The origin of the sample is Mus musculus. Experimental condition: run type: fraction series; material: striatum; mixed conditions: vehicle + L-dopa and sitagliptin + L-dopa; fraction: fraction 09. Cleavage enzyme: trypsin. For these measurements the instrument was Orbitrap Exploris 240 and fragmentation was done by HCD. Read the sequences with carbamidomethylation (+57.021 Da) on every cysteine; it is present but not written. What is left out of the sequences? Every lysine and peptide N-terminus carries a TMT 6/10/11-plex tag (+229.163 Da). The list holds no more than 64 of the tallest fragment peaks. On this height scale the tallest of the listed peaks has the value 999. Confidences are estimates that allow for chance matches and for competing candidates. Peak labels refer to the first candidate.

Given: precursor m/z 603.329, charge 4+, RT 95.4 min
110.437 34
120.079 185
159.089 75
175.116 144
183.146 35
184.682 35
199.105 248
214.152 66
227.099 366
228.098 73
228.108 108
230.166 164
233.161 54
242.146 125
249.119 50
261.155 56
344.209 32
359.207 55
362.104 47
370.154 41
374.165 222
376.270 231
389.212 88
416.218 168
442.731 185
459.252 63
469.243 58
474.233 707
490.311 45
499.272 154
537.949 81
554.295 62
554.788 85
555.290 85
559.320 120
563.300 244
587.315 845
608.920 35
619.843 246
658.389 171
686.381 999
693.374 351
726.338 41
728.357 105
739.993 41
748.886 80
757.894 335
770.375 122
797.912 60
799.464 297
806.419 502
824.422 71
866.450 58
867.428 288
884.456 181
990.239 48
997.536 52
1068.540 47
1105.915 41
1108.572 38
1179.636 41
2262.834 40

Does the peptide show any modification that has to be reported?
No reportable modification.

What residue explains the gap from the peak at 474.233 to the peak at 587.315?
Spacing 113.082 -> leucine or isoleucine (L/I), residue mass 113.084.

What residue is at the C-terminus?
Arginine [R].

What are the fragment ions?
- 175.116: y1 +R
- 416.218: y4 +PGS
- 884.456: y8
- 442.731: y8++
- 997.536: y9 +L
- 499.272: y9++
- 563.300: y10++ +Q
- 619.843: y11++ +L
- 693.374: y12++ +F
- 757.894: y13++ +E
- 806.419: y14++ +P
- 537.949: y14+++
- 359.207: b1 +E
- 474.233: b2 +D
- 587.315: b3 +L
- 686.381: b4 +V
- 799.464: b5 +L
- 555.290: y5-NH3
- 770.375: y7-NH3
- 866.450: y8-H2O
- 867.428: y8-NH3
- 1108.572: y10-NH3
- 554.295: y10-H2O++
- 554.788: y10-NH3++
- 748.886: y13-H2O++
- 797.912: y14-NH3++
- 559.320: a3
- 658.389: a4
- 199.105: int PE-CO
- 214.152: int LQ-CO
- 227.099: int PE
- 233.161: int FL-CO
- 242.146: int LQ
- 261.155: int FL
- 374.165: int PEF
- 389.212: int FLQ
- 469.243: int PSQR
- 120.079: immonium F
- 230.166: cleaved tag

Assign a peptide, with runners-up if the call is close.
EDLVLPEFLQLPSQRPGSR - very high

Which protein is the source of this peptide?
Regulator of G-protein signaling 14 (Rgs14, P97492), residues 525 to 543.

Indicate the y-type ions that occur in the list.
y1, y4, y8, y9, y10, y11, y12, y13 and y14.

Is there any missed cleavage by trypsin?
No missed sites.

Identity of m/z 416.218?
That peak, m/z 416.218, is y4: the last 4 residues (PGSR), charge 1+.